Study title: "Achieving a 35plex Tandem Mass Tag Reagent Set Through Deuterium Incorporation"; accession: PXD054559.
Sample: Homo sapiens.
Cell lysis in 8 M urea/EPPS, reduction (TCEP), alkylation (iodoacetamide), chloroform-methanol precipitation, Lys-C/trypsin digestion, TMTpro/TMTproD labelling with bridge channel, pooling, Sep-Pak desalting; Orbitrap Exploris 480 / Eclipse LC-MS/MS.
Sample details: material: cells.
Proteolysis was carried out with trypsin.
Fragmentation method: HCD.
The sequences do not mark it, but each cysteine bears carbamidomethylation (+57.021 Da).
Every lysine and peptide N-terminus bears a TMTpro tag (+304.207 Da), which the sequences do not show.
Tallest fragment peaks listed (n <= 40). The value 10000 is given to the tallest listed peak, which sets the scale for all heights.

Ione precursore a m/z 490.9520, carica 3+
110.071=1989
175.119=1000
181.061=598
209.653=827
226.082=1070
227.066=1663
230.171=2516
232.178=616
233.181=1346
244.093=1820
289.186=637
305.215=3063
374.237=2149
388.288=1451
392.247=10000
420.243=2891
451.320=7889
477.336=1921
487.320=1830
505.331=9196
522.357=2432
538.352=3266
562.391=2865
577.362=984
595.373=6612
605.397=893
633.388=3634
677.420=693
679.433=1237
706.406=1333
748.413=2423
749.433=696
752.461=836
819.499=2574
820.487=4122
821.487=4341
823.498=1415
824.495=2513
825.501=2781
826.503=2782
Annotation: 451.320 -> y1 +K, 538.352 -> y2 +S, 595.373 -> y3 +G, 392.247 -> b1 +S, 505.331 -> b2 +L, 633.388 -> b3 +Q, 748.413 -> b4 +D, 577.362 -> y3-18, 289.186 -> y3-18^2, 706.406 -> y4-17, 487.320 -> b2-18, 477.336 -> a2, 605.397 -> a3, 244.093 -> int(QD), 305.215 -> whole tag
Peptide call: SLQDQGSK
Assignment confidence: 99%
PTMs: only the fixed ones; Chemical formula: C50[13C]14H109N13[15N]4O21; Calculated monoisotopic mass: 1469.8335 Da; Share of listed intensity explained: 54%; Bond coverage: 7 of 7; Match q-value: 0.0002; Source protein: Protein Hook homolog 3 (HOOK3, Q86VS8); Protein positions: 530-537; Neutral mass: 1469.834 Da; Residues the ladder does not order: none